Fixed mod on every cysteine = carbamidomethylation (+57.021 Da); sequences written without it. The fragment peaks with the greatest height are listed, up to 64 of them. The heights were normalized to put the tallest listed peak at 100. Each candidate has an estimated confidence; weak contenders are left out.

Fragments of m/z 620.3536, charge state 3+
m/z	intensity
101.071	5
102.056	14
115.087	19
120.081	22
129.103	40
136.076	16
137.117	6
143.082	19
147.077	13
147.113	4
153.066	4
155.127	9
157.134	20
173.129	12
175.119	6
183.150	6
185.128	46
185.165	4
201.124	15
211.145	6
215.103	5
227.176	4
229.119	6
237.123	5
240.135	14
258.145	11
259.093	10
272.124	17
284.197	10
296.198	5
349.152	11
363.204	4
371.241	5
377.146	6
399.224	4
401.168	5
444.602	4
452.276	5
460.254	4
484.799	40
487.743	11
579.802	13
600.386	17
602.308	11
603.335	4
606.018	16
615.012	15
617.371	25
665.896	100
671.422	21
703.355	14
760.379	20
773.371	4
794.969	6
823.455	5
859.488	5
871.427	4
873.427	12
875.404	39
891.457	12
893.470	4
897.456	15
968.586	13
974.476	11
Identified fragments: {"175.119": "y(1) +R", "371.241": "y(3) +PV", "600.386": "y(5) +TK", "671.422": "y(6) +A", "968.586": "y(9) +PSI", "484.799": "y(9) 2+", "617.371": "y(12) 2+ +PPA", "665.896": "y(13) 2+ +P", "143.082": "b(1) +[Carbamyl]-V", "272.124": "b(2) +E", "401.168": "b(3) +E", "891.457": "b(8)", "115.087": "a(1)", "363.204": "internal PPPA", "460.254": "internal PPPAP", "102.056": "imm E"}
Interpretation: [Carbamyl]-VEEKPPPAPSIATKPVR
Estimated confidence: almost certain
Modified residues: carbamylation on the N-terminus; Elemental formula: C83H139N23O25; Theoretical neutral mass: 1858.0312 Da; Bonds covered: 10 of 16; Taxon: Homo sapiens; Precursor neutral mass: 1858.039 Da

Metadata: In terms of species, the sample is from Homo sapiens. Experimental condition: material: cells; strain: 143B.TK- and its rho0 derivative (mixed); method: SILAC labelling, Q Exactive; silac mix: rho0 cells versus parental 143B.TK- cells. Digest: trypsin. Tandem mass spectra were obtained by HCD.